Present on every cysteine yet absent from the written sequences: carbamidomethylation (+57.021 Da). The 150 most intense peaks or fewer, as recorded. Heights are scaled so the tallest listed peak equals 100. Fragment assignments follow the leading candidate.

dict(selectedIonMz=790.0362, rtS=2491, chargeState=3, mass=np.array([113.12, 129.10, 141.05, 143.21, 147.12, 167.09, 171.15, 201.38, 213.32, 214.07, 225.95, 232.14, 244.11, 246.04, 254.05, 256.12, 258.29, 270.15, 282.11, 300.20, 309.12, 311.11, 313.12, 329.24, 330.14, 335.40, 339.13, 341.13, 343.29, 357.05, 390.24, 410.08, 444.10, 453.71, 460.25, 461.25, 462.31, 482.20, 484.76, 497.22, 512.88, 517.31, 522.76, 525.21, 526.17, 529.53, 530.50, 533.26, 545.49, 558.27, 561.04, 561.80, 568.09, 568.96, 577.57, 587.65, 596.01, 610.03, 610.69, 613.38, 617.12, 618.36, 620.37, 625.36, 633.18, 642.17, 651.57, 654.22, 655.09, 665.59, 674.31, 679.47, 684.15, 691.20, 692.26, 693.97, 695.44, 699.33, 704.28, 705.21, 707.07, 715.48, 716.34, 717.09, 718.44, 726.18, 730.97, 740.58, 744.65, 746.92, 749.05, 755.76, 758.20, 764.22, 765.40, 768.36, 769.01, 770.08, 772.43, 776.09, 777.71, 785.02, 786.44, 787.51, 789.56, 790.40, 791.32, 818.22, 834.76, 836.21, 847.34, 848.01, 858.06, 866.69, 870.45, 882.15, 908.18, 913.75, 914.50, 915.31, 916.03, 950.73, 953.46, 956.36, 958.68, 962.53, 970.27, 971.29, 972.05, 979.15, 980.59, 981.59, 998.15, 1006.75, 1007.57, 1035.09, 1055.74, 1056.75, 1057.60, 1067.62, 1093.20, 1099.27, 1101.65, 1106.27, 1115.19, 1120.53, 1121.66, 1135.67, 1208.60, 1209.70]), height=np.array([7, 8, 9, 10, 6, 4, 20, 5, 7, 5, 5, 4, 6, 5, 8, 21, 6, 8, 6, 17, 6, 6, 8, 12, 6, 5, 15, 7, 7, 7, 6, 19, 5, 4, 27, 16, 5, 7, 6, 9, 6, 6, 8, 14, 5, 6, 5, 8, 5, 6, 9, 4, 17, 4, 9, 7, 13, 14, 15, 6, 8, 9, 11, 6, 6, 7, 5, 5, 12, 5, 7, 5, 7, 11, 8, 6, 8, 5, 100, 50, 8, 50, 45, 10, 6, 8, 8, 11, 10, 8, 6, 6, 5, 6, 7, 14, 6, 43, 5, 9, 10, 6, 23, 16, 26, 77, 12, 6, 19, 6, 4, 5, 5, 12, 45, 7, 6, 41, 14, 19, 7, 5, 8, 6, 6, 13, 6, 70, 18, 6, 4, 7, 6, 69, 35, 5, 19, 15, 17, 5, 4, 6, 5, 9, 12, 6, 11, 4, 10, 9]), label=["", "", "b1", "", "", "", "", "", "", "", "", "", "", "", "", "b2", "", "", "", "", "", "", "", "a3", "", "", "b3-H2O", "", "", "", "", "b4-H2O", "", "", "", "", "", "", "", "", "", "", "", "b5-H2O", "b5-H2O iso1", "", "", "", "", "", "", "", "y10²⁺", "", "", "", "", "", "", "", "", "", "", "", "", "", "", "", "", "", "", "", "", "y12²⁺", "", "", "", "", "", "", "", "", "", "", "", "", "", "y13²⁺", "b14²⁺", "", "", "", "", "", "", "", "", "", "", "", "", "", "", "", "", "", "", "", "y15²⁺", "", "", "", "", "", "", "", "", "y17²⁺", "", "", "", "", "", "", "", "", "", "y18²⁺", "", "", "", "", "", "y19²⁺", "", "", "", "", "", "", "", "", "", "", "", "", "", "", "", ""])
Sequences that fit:
* (carb)-PDTADSASTVMDRPVAHQAEAR: medium
Neutral mass: 2367.087 Da

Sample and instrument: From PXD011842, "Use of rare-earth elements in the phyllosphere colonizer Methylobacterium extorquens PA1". The sample originates from Methylorubrum extorquens PA1. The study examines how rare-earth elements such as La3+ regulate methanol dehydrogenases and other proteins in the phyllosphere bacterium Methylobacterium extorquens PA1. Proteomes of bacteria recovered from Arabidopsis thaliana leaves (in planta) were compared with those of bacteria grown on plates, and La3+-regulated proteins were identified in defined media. Recorded for this sample: strain: PA1; material: bacterial cells. Enzyme: trypsin. Note that the data were acquired on Orbitrap Fusion with HCD fragmentation. Expect fragment mass errors of up to 0.5 m/z.